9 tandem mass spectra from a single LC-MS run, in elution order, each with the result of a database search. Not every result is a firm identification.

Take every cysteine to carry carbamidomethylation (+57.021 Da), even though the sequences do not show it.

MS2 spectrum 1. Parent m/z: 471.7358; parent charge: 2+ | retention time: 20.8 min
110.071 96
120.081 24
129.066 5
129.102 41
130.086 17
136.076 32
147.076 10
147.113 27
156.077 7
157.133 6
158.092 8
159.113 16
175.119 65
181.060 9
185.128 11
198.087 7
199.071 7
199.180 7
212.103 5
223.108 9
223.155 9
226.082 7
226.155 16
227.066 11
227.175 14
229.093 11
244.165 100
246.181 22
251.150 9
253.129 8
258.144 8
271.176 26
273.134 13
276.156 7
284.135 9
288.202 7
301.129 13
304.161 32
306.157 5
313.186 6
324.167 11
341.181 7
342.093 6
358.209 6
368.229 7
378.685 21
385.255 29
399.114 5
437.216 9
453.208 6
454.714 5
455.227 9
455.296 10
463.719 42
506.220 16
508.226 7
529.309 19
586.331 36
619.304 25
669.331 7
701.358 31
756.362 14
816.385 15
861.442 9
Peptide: SVHLSDER
Assignment confidence: likely
Peaks accounted for:
mz,ion
175.12,y1
304.16,y2
506.22,y4
619.30,y5
756.36,y6
378.69,y6++
324.17,b3
158.09,y1-NH3
306.16,b3-H2O
159.11,a2
453.21,internal-HLSD
110.07,immonium H
Further peaks fit a co-eluting peptide: QDDGGSPIR/2 at m/z 472.73, with y2 288.20, y3 385.26, y5 529.31, y6 586.33, y7 701.36, y8 816.39

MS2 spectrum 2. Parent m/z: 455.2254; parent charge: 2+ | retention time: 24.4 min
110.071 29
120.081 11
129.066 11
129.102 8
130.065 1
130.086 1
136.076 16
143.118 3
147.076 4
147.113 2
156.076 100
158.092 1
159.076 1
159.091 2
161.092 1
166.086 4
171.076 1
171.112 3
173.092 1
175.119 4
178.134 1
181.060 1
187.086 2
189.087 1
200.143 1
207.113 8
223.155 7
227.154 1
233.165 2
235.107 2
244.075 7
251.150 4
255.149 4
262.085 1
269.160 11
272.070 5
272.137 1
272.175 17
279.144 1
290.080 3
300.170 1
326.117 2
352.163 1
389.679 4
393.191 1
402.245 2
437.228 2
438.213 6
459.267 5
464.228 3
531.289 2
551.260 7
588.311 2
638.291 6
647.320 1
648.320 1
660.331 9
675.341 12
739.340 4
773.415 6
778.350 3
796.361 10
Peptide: LGTSSASMR
Assignment confidence: very likely
Modified residues: none | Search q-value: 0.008
Peaks accounted for:
mz,ion
175.12,y1
393.19,y3
464.23,y4
551.26,y5
638.29,y6
739.34,y7
796.36,y8
171.11,b2
158.09,y1-NH3
778.35,y8-H2O
389.68,y8-H2O++
143.12,a2

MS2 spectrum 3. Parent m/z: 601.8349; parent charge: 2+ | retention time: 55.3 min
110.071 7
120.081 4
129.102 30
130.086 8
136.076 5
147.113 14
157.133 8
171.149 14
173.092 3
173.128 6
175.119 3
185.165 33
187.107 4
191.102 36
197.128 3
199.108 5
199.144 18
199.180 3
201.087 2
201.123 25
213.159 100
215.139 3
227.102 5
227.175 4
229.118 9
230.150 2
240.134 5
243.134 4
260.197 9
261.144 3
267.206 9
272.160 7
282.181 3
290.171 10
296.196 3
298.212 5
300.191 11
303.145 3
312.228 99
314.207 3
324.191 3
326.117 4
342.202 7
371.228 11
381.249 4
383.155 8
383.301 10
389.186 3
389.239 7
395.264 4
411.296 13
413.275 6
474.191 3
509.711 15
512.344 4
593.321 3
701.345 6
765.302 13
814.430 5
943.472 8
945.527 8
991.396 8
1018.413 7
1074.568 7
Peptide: no reliable match

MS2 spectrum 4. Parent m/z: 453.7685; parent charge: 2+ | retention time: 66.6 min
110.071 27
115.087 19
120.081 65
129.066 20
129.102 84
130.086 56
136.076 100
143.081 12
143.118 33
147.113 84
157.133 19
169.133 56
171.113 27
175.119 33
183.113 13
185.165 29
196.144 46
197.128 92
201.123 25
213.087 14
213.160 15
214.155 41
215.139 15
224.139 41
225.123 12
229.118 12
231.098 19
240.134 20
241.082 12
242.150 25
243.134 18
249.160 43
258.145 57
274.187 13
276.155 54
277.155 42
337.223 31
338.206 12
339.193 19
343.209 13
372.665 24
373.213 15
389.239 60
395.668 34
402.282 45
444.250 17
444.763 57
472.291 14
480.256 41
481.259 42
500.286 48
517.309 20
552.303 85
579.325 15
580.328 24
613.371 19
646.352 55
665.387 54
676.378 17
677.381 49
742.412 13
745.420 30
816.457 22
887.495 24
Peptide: QLLYLEK
Assignment confidence: very likely
Modified residues: none | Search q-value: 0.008
Peaks accounted for:
mz,ion
147.11,y1
276.16,y2
389.24,y3
552.30,y4
665.39,y5
242.15,b2
129.10,y1-H2O
130.09,y1-NH3
258.15,y2-H2O
224.14,b2-H2O
225.12,b2-NH3
337.22,b3-H2O
338.21,b3-NH3
500.29,b4-H2O
613.37,b5-H2O
742.41,b6-H2O
214.16,a2
444.76,parent-H2O++
136.08,immonium Y
Further peaks fit a co-eluting peptide: EELVAAVEDVRK/3 at m/z 453.25, with y3 402.28, y4 517.31, y5 646.35, y6 745.42, y7 816.46, y8 887.50

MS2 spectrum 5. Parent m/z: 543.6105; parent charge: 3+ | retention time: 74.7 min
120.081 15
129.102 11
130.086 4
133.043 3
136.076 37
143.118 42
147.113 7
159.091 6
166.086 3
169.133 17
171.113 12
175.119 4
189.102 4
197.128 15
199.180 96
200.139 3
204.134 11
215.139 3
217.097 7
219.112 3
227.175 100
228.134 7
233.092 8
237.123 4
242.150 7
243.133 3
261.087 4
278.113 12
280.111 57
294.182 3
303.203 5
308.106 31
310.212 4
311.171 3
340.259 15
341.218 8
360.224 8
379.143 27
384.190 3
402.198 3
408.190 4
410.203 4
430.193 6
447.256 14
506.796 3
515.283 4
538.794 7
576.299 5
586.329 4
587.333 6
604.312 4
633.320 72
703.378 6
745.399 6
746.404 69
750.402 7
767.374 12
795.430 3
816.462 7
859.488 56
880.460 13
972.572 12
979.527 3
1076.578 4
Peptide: none found
Several fragments fit a peptide of similar m/z: ILIIGESGVGK/2 at m/z 543.33, with y1 147.11, y2 204.13, b2 227.18, y3 303.20, b3 340.26, y4 360.22, y5 447.26, y6 576.30, y7 633.32, y8 746.40, y9 859.49, y10 972.57

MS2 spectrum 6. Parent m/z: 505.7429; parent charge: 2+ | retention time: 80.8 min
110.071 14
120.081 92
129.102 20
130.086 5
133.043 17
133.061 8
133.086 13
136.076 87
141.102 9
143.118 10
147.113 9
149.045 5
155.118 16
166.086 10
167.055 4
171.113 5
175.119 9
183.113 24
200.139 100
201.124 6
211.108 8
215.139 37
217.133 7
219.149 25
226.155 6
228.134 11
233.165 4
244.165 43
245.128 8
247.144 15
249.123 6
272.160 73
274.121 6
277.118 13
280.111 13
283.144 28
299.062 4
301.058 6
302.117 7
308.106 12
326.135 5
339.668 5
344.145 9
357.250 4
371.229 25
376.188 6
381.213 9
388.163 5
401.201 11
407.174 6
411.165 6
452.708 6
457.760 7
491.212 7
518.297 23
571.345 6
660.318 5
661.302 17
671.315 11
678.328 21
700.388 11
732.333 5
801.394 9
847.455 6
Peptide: no confident match

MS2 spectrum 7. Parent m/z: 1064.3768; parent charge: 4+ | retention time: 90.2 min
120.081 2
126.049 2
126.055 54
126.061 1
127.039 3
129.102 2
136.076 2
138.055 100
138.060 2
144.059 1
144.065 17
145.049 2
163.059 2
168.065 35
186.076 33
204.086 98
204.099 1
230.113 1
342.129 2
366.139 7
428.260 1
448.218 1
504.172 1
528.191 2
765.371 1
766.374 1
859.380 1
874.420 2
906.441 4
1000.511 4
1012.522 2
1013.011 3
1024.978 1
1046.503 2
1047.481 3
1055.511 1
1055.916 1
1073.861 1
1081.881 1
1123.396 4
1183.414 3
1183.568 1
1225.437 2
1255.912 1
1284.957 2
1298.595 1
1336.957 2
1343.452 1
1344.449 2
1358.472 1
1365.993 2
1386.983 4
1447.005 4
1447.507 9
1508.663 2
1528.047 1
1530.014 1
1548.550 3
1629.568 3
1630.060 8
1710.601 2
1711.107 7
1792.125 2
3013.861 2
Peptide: unidentified

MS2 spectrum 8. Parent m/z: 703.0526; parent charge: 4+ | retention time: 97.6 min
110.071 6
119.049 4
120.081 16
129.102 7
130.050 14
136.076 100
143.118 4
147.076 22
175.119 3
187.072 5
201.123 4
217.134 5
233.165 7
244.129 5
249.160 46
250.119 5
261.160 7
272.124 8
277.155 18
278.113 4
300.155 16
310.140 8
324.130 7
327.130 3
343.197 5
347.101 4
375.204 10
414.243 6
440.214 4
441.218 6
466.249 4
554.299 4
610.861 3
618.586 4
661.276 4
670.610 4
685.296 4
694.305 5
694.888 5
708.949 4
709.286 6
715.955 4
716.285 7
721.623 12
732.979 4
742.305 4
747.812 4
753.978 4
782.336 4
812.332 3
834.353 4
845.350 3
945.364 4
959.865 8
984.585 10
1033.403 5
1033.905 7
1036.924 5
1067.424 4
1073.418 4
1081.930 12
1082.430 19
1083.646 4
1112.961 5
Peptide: no peptide assigned

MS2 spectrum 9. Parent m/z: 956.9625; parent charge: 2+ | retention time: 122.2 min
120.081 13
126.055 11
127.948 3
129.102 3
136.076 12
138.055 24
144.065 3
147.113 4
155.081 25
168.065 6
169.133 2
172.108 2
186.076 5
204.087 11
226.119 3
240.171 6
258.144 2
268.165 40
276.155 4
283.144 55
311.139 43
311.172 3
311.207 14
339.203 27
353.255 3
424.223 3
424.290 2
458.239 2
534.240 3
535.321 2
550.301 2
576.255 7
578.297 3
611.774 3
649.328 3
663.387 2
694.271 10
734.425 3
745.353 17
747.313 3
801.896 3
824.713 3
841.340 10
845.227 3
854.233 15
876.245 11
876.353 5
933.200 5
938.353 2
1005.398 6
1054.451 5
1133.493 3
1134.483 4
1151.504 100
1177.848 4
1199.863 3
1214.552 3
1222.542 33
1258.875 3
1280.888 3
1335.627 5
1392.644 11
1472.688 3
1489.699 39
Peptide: none found

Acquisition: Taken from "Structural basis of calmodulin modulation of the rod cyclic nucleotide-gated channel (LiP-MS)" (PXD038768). The sample originates from Bos taurus. Sample conditions: material: rod outer segment membranes. The proteins were cleaved with trypsin. Note that the data were acquired on Orbitrap Exploris 480 with HCD fragmentation.